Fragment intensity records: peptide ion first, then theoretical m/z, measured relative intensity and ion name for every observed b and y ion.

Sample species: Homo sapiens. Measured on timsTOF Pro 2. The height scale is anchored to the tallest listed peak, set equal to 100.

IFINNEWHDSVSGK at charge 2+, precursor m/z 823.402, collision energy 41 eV
- 261.160 / 73% [b2]
- 291.166 / 62% [y3]
- 390.235 / 79% [y4]
- 477.267 / 83% [y5]
- 488.287 / 77% [b4]
- 592.294 / 63% [y6]
- 602.330 / 39% [b5]
- 729.353 / 100% [y7]
- 731.372 / 45% [b6]
- 915.432 / 25% [y8]
- 917.452 / 60% [b7]
- 1044.474 / 72% [y9]
- 1054.510 / 28% [b8]
- 1158.517 / 35% [y10]
- 1169.537 / 49% [b9]
- 1272.560 / 39% [y11]
- 1355.638 / 35% [b11]
- 1385.644 / 51% [y12]

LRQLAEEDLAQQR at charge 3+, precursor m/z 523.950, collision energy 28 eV
- 303.178 / 41% [y2]
- 356.211 / 60% [b6^2]
- 398.251 / 42% [b3]
- 431.236 / 58% [y3]
- 478.246 / 60% [b8^2]
- 502.273 / 75% [y4]
- 511.335 / 66% [b4]
- 582.372 / 58% [b5]
- 615.357 / 88% [y5]
- 711.415 / 41% [b6]
- 730.384 / 44% [y6]
- 840.457 / 59% [b7]
- 859.427 / 45% [y7]
- 955.484 / 100% [b8]
- 988.469 / 71% [y8]
- 1139.605 / 15% [b10]

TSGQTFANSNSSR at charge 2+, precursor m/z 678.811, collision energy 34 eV
- 374.167 / 98% [b4]
- 475.215 / 100% [b5]
- 550.258 / 78% [y5]
- 622.283 / 38% [b6]
- 664.301 / 63% [y6]
- 693.320 / 98% [b7]
- 735.338 / 71% [y7]
- 807.363 / 71% [b8]
- 882.406 / 57% [y8]
- 894.395 / 56% [b9]
- 983.454 / 62% [y9]
- 1168.534 / 70% [y11]

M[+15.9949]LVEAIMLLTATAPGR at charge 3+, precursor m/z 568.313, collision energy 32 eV
- 261.127 / 28% [b2]
- 400.230 / 36% [y4]
- 560.275 / 74% [b5]
- 673.359 / 52% [b6]
- 673.363 / 100% [y7]
- 786.447 / 52% [y8]
- 917.483 / 49% [b8]

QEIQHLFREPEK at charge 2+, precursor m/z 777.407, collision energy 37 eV
- 636.310 / 70% [b5]
- 658.352 / 71% [y5]
- 805.420 / 100% [y6]
- 896.462 / 30% [b7]
- 1055.563 / 90% [y8]
- 1181.606 / 34% [b9]
- 1183.622 / 33% [y9]

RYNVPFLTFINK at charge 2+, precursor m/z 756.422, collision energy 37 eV
- 374.240 / 46% [y3]
- 521.308 / 18% [y4]
- 533.283 / 90% [b4]
- 622.356 / 34% [y5]
- 777.404 / 69% [b6]
- 890.488 / 65% [b7]
- 979.561 / 78% [y8]
- 991.536 / 80% [b8]
- 1138.604 / 100% [b9]
- 1251.688 / 70% [b10]

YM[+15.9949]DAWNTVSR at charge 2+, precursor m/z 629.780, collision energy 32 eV
- 262.151 / 38% [y2]
- 361.219 / 47% [y3]
- 426.133 / 38% [b3]
- 497.170 / 38% [b4]
- 576.310 / 45% [y5]
- 683.249 / 43% [b5]
- 762.389 / 45% [y6]
- 833.426 / 100% [y7]
- 948.453 / 38% [y8]
- 1095.489 / 40% [y9]

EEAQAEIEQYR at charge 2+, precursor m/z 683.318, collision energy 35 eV
- 259.092 / 82% [b2]
- 330.130 / 75% [b3]
- 338.182 / 55% [y2]
- 458.188 / 17% [b4]
- 466.241 / 75% [y3]
- 595.283 / 97% [y4]
- 658.268 / 74% [b6]
- 708.367 / 48% [y5]
- 837.410 / 5% [y6]
- 900.395 / 44% [b8]
- 908.447 / 100% [y7]
- 1036.506 / 40% [y8]
- 1107.543 / 55% [y9]

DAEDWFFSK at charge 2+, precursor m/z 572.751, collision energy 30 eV
- 234.145 / 21% [y2]
- 316.114 / 19% [b3]
- 381.213 / 25% [y3]
- 431.141 / 17% [b4]
- 528.282 / 28% [y4]
- 617.220 / 24% [b5]
- 714.361 / 43% [y5]
- 764.289 / 18% [b6]
- 829.388 / 100% [y6]
- 911.357 / 11% [b7]
- 958.430 / 57% [y7]
- 1029.468 / 5% [y8]

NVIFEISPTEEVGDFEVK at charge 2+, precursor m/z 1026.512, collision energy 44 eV
- 214.119 / 60% [b2]
- 246.181 / 36% [y2]
- 327.203 / 59% [b3]
- 375.224 / 76% [y3]
- 474.271 / 81% [b4]
- 522.292 / 66% [y4]
- 603.314 / 100% [b5]
- 637.319 / 34% [y5]
- 694.341 / 100% [y6]
- 716.398 / 33% [b6]
- 793.409 / 47% [y7]
- 803.430 / 61% [b7]
- 922.452 / 28% [y8]
- 1001.530 / 60% [b9]
- 1051.494 / 36% [y9]
- 1130.573 / 40% [b10]
- 1249.595 / 52% [y11]
- 1259.615 / 37% [b11]
- 1336.627 / 67% [y12]
- 1358.684 / 38% [b12]
- 1415.705 / 9% [b13]
- 1449.711 / 47% [y13]
- 1578.753 / 29% [y14]
- 1677.801 / 28% [b15]

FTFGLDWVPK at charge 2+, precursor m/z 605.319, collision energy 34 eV
- 244.166 / 47% [y2]
- 249.123 / 69% [b2]
- 529.313 / 74% [y4]
- 757.424 / 94% [y6]
- 814.446 / 42% [y7]
- 961.514 / 21% [y8]
- 1062.562 / 100% [y9]

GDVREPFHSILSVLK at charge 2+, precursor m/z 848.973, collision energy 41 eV
- 260.197 / 100% [y2]
- 359.265 / 58% [y3]
- 557.268 / 57% [b5]
- 559.381 / 61% [y5]
- 672.465 / 49% [y6]
- 1138.564 / 44% [b10]
- 1251.648 / 45% [b11]

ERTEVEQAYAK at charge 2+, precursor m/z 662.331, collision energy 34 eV
- 381.213 / 67% [y3]
- 580.309 / 100% [y5]
- 709.352 / 93% [y6]
- 744.352 / 16% [b6]
- 943.448 / 100% [b8]
- 1177.548 / 56% [b10]

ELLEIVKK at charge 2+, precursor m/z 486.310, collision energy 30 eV
- 243.134 / 32% [b2]
- 275.208 / 33% [y2]
- 356.218 / 49% [b3]
- 374.276 / 40% [y3]
- 487.360 / 35% [y4]
- 616.403 / 80% [y5]
- 729.487 / 100% [y6]
- 842.571 / 30% [y7]